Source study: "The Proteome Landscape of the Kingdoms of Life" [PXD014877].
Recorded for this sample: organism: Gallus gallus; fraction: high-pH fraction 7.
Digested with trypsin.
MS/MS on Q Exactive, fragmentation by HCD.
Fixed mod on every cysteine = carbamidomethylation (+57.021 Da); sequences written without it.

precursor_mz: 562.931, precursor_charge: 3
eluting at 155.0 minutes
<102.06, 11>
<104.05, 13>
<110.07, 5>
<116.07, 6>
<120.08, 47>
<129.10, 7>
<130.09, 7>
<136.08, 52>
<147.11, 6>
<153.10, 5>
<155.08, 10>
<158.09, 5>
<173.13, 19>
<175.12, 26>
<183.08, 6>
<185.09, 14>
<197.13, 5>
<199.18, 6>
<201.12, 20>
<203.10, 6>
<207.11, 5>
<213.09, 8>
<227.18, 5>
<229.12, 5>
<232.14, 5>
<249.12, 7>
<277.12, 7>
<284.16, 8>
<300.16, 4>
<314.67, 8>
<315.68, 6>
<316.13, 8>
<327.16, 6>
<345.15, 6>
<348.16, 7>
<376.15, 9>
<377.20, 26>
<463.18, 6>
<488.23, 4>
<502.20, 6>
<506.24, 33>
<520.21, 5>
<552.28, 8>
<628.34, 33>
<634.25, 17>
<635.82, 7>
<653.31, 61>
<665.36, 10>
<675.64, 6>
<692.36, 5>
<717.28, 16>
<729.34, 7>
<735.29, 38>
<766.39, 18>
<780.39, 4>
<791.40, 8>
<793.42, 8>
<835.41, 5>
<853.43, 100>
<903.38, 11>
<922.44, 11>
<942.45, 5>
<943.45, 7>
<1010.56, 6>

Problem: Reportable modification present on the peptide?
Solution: Negative.

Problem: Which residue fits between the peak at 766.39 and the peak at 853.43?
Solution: A residue mass of 87.03, that of serine (S), matches the observed gap of 87.04.

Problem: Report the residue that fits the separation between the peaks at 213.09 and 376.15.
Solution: The residue mass of tyrosine (Y) is 163.06, which matches the gap of 163.06.

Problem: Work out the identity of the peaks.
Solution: 102.06 = imm. E | 104.05 = imm. M | 120.08 = imm. F | 136.08 = imm. Y | 158.09 = y1-NH3 | 173.13 = int(TV-CO) | 175.12 = y1 | 185.09 = a2 | 201.12 = int(TV) | 213.09 = b2 | 249.12 = int(FE-CO) | 277.12 = int(FE) | 327.16 = y5²⁺ | 348.16 = a3 | 376.15 = b3 | 377.20 = y3 | 463.18 = b4 | 488.23 = y4-H2O | 502.20 = b5-H2O | 506.24 = y4 | 520.21 = b5 | 634.25 = b6 | 653.31 = y5 | 717.28 = b7-H2O | 729.34 = y13-NH3²⁺ | 735.29 = b7 | 766.39 = y6 | 853.43 = y7 | 903.38 = b9-H2O

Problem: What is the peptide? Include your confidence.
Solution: DPYSGNTVSLFEAMR, secure

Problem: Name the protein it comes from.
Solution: Desmoplakin spectrin-like domain-containing protein (LOC107050955, A0A8V0Y0I0, Gallus gallus), residues 1491 to 1505.

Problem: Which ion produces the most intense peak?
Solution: At m/z 853.43: y7, corresponding to the last 7 residues (SLFEAMR), charge 1+.

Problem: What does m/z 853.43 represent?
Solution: m/z 853.43 is y7: the last 7 residues (SLFEAMR), charge 1+.

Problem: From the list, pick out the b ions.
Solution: b2, b3, b4, b5, b6 and b7.